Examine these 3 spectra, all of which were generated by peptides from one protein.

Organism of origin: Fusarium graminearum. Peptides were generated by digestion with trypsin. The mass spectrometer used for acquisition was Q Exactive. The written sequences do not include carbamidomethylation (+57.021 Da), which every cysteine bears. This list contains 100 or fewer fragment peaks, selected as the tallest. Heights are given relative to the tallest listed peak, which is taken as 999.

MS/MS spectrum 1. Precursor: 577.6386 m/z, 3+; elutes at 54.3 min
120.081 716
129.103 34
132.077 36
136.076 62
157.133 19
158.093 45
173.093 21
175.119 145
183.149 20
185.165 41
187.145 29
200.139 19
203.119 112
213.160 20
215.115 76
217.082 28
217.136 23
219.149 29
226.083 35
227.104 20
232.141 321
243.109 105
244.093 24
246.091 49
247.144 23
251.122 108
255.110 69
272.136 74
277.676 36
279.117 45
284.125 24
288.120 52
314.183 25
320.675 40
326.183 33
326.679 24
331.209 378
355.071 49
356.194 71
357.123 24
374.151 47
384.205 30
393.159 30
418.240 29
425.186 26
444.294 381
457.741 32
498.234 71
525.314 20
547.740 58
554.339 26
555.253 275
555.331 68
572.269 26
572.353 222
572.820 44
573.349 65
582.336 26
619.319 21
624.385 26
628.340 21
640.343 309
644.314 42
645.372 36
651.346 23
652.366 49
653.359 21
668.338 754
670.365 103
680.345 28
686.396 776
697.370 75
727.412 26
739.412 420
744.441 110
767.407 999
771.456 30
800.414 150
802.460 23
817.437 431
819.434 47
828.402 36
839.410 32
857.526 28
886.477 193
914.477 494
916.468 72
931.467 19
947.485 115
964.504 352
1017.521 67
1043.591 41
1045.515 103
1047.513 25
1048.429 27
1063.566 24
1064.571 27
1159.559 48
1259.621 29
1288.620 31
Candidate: DRPEGLVFMNQLVGR
Confidence in the match: 0.99
Fragment assignments: Imm-F = 120.081, y1-NH3 = 158.093, y1 = 175.119, internal LV-CO = 185.165, internal LV = 213.160, y2-NH3 = 215.115, internal VF-CO = 219.149, internal PE = 227.104, y2 = 232.141, internal NQ = 243.109, internal MN = 246.091, internal VF = 247.144, internal FM-CO = 251.122, b2-NH3 = 255.110, b2 = 272.136, internal FM = 279.117, internal PEG = 284.125, y3-NH3 = 314.183, y3 = 331.209, internal NQL = 356.194, internal MNQ = 374.151, b7++ = 384.205, internal FMN = 393.159, y4 = 444.294, b8++ = 457.741, b4 = 498.234, b5 = 555.253, y5-NH3 = 555.331, y5 = 572.353, a6 = 640.343, b11++ = 644.314, b6 = 668.338, y6 = 686.396, a7 = 739.412, b7 = 767.407, y7-NH3 = 800.414, y7 = 817.437, a8 = 886.477, b8 = 914.477, y8-NH3 = 947.485, y8 = 964.504, a9 = 1017.521, b9 = 1045.515, y9 = 1063.566, y9 isotope = 1064.571, b10 = 1159.559

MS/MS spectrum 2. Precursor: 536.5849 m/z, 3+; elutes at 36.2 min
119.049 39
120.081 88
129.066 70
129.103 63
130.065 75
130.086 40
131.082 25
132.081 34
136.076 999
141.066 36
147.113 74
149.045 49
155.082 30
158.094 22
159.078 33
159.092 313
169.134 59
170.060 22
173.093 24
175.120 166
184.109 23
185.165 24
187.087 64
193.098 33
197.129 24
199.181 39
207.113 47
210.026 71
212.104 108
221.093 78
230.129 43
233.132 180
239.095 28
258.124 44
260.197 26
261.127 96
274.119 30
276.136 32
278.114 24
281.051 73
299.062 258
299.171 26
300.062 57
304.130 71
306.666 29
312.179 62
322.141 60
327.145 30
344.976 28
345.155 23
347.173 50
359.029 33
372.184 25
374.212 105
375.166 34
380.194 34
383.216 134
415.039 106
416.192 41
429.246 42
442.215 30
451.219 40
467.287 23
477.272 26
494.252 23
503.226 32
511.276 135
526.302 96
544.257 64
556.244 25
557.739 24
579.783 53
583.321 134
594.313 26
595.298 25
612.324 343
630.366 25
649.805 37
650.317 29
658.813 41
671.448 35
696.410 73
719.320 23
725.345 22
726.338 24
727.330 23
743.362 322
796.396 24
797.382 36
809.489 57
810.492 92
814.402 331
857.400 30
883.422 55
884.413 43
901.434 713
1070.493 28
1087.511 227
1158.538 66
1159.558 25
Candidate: GAYGTAWSAMTQAHR
Confidence in the match: 0.99
Fragment assignments: b2 = 129.066, internal GT-CO = 131.082, Imm-Y = 136.076, internal GT-H2O = 141.066, internal TA-H2O = 155.082, y1-NH3 = 158.094, internal GT = 159.078, Imm-W = 159.092, internal TA = 173.093, y1 = 175.120, internal YG-CO = 193.098, internal YG = 221.093, internal AW-CO = 230.129, internal AW = 258.124, b3-H2O = 274.119, internal YGT-H2O = 304.130, y5++ = 306.666, y2 = 312.179, internal YGT = 322.141, internal AWS-H2O = 327.145, internal AWS = 345.155, y6++ = 372.184, y3 = 383.216, internal GTAW = 416.192, y8-H2O++ = 442.215, y8++ = 451.219, y4-NH3 = 494.252, b6-H2O = 503.226, y4 = 511.276, y9++ = 544.257, y10++ = 579.783, y5-H2O = 594.313, y5-NH3 = 595.298, y5 = 612.324, y12-H2O++ = 649.805, y12++ = 658.813, y6-H2O = 725.345, y6-NH3 = 726.338, y6 = 743.362, y7-H2O = 796.396, y7-NH3 = 797.382, y7 = 814.402, y8-H2O = 883.422, y8-NH3 = 884.413, y8 = 901.434, y9-NH3 = 1070.493, y9 = 1087.511, y10 = 1158.538
Probably co-isolated: M[Oxidation]ILIGPPGAGK [z=2] - y1 = 147.113, b2 = 261.127, b3 = 374.212, y5 = 429.246, y6 = 526.302, y7 = 583.321, y8 = 696.410, y9 = 809.489

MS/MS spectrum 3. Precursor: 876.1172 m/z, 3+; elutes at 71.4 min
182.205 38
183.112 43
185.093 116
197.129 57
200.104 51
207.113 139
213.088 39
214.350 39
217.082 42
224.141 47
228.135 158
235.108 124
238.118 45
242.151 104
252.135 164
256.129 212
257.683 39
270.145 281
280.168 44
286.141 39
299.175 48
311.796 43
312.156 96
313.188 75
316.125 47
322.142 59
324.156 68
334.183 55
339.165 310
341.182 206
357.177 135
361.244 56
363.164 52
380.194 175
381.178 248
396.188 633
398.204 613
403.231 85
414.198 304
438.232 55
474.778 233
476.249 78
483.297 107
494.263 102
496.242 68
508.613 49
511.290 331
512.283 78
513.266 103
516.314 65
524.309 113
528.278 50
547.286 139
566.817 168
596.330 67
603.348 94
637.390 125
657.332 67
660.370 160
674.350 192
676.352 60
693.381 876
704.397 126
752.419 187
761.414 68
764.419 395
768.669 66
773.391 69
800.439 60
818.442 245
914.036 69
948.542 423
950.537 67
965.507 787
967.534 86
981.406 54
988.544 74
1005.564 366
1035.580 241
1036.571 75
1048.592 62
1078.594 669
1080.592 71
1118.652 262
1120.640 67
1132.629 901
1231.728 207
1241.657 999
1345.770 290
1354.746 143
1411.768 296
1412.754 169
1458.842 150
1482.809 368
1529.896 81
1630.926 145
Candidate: SFIQALTTTESEWPSPVDLYTLK
Confidence in the match: 0.99
Fragment assignments: a2 = 207.113, b2 = 235.108, y3 = 361.244, y8++ = 474.778, b4 = 476.249, y4 = 524.309, b5 = 547.286, y10++ = 566.817, y5 = 637.390, b6 = 660.370, y6 = 752.419, b7 = 761.414, y8 = 948.542, y9 = 1035.580, y10 = 1132.629

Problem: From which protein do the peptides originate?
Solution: N-acetylglucosaminylphosphatidylinositol deacetylase (FUG_LOCUS133149, A0A4U9F868, Gibberella zeae).

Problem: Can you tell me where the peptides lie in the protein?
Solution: SFIQALTTTESEWPSPVDLYTLK (214-236), DRPEGLVFMNQLVGR (266-280), GAYGTAWSAMTQAHR (281-295).

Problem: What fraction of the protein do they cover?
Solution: 16%, that is 53 of 325 residues.